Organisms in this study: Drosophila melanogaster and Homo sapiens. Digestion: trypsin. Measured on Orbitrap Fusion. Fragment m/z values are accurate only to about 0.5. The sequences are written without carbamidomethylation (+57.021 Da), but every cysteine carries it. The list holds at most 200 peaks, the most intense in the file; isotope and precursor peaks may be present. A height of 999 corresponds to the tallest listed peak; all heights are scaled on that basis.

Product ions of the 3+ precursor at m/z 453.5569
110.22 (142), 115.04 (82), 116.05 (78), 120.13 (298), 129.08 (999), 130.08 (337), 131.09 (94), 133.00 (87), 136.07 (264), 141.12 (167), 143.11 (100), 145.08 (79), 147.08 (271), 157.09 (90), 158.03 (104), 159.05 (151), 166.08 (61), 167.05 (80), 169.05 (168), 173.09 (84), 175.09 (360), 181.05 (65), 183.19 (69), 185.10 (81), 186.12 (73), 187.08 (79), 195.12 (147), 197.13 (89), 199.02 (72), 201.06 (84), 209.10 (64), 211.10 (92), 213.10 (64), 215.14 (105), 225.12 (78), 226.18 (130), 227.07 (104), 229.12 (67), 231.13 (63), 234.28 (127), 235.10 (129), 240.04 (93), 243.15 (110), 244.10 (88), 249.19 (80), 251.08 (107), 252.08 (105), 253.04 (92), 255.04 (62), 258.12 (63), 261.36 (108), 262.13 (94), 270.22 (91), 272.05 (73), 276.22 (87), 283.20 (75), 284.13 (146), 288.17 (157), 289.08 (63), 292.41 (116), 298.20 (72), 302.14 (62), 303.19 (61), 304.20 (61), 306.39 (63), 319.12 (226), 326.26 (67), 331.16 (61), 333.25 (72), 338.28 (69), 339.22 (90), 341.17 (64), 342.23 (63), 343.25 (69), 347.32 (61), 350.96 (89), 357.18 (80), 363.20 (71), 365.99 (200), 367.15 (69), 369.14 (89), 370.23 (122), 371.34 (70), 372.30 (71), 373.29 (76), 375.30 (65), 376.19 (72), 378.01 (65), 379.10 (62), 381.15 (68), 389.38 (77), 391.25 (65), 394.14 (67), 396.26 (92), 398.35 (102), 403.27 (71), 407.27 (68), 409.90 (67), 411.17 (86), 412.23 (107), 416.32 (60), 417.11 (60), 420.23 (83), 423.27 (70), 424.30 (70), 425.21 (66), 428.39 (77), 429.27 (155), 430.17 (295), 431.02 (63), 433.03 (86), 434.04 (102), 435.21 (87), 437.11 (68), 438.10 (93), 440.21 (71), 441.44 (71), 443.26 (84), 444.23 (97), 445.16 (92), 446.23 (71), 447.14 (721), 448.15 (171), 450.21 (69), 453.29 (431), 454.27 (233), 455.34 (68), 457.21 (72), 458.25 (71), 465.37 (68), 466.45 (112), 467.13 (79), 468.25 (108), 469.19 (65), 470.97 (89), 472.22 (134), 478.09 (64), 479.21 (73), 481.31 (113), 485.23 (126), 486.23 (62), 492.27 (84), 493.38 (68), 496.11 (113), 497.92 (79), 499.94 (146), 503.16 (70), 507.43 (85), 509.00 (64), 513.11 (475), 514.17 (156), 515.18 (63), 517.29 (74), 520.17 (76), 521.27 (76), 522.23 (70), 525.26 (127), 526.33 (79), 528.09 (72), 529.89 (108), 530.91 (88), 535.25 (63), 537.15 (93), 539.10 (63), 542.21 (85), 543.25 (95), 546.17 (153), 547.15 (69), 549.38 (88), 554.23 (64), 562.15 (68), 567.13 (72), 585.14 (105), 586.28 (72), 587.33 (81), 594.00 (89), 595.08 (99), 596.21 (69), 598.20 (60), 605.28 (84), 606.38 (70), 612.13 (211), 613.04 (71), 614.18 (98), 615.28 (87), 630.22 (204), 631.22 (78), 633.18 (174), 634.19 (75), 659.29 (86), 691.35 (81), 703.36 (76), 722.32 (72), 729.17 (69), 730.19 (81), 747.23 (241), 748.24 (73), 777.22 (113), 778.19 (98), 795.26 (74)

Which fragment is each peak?
ion	m/z
y1	175.09
y3	319.12
y4	447.14
y5	546.17
y6	633.18
y7	747.23
b4	365.99
b5	513.11
b6	612.13
b11²⁺	549.38
b5-NH3	496.11
b4+i	367.15
y4+i	448.15
b5+i	514.17
y5+i	547.15
b6+i	613.04
y6+i	634.19
y7+i	748.24

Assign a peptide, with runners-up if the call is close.
GHGNFVNSVQGSR 99%

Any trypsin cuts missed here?
No missed cleavages.

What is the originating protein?
U5 small nuclear ribonucleoprotein 40 kDa protein (Dmel\CG3436, Q9VPL0, Drosophila melanogaster), residues 138 to 150.

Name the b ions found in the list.
b4, b5, b6 and b11.